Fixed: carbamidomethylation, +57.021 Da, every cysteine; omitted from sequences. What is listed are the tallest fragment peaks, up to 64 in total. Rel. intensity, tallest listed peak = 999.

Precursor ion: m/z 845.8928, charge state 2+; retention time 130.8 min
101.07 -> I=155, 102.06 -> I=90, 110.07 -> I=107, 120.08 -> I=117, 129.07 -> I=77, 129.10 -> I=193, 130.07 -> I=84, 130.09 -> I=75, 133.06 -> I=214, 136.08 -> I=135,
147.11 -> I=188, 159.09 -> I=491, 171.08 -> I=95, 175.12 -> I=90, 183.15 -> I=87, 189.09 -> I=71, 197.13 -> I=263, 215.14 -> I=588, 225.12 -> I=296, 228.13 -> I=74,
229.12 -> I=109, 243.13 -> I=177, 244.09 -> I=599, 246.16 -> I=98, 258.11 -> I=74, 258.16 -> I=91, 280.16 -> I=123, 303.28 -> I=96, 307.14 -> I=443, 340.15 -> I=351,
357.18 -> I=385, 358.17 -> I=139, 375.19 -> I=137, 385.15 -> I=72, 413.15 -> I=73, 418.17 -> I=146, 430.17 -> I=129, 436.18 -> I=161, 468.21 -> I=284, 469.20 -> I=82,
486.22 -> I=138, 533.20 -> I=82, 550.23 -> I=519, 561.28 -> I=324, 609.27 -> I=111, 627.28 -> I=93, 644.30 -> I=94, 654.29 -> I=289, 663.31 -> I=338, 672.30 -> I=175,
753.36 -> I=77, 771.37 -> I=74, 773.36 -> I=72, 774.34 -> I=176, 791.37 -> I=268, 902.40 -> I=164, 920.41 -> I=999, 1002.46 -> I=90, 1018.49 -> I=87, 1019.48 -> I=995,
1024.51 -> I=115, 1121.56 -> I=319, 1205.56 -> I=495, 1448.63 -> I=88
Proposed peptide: ELDQWVEQLNECK (prob. 0.99)
Modified residues: only the fixed ones
Formula: C72H111N19O26S
Calculated monoisotopic mass: 1689.7668 Da
Precursor mass error: +2.5 ppm
Intensity explained: 75%
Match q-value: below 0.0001
Species: Homo sapiens
Measured neutral mass: 1689.771 Da
Order not fixed by the main ion series: E1-L2, D3-Q4
Interpreted peaks:
101.07,imm Q
102.06,a(1)
129.10,y(1)-18
130.09,y(1)-17
147.11,y(1)
159.09,imm W
215.14,a(2)
225.12,b(2)-18
228.13,int LN
229.12,int LD
243.13,b(2)
244.09,int DQ
258.11,int EQ
307.14,y(2)
340.15,b(3)-18
357.18,int LDQ
418.17,y(3)-18
430.17,int DQW
436.18,y(3)
468.21,b(4)-18
486.22,b(4)
533.20,y(4)-17
550.23,y(4)
644.30,a(5)
654.29,b(5)-18
663.31,y(5)
672.30,b(5)
753.36,b(6)-18
771.37,b(6)
773.36,y(6)-18
774.34,y(6)-17
791.37,y(6)
902.40,y(7)-18
920.41,y(7)
1002.46,y(8)-17
1019.48,y(8)
1205.56,y(9)

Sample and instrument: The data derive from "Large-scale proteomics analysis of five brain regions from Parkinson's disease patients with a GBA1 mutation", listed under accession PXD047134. This sample is of Homo sapiens origin. Experimental condition: material: brain tissue; clinical group: idiopathic Parkinson's disease. Proteolysis: trypsin. The measurements used Q Exactive HF as the mass spectrometer and HCD for fragmentation.